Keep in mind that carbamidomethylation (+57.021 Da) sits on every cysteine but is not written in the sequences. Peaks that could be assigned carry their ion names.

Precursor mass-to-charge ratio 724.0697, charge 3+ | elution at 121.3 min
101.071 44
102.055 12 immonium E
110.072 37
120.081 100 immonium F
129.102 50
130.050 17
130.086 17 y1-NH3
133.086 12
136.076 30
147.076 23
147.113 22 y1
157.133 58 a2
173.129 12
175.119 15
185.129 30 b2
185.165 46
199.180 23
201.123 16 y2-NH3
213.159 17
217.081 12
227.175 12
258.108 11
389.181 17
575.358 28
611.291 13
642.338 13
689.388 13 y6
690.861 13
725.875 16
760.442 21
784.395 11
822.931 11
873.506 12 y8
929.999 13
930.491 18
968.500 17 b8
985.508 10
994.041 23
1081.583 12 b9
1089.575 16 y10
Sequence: ALQELRQELN(+0.98)TLANPFLAK
Confidence in the match: 90%
Modifications: deamidation on N10
Monoisotopic mass: 2169.1794 Da
Share of listed intensity explained: 36%
Cleavages seen: 6 of 18

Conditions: This sample is of Homo sapiens origin. Sample details: strain: primary erythroid progenitor (CFU-E) cells; material: whole cell lysate; clinical group: healthy donor; treatment: unstimulated, growth factor deprived; method: label-free LC-MS/MS, Q Exactive. Enzyme used for proteolysis: trypsin. MS2 fragmentation method: HCD.